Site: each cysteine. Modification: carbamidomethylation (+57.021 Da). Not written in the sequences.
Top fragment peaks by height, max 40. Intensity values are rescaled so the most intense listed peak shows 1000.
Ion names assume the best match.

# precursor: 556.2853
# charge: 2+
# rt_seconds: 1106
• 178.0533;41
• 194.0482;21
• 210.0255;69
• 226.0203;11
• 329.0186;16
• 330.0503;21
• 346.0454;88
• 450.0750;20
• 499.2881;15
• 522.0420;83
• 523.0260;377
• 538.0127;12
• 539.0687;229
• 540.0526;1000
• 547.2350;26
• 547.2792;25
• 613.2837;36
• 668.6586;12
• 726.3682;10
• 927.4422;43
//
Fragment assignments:
613.2837  y5
726.3682  y6 +L
927.4422  y8 +NS
499.2881  b5
547.2792  prec-H2O++
Matches:
#1 AINSLSYSEK (prob. 85%)
#2 none of these (prob. 15%)
PTMs: none; Cleavages seen: 3 of 9; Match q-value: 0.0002; Species: Staphylococcus aureus; Precursor neutral mass: 1110.556 Da

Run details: Sample organism: Staphylococcus aureus. Recorded for this sample: strain: USA300 JE2; material: cells; medium: tryptic soy agar with 100 mM MgCl2; time: 24 h growth; extract: streptavidin enrichment of probe-labelled proteins. The digest was prepared with trypsin. Peptides were fragmented with CID and the spectra were recorded on LTQ Orbitrap.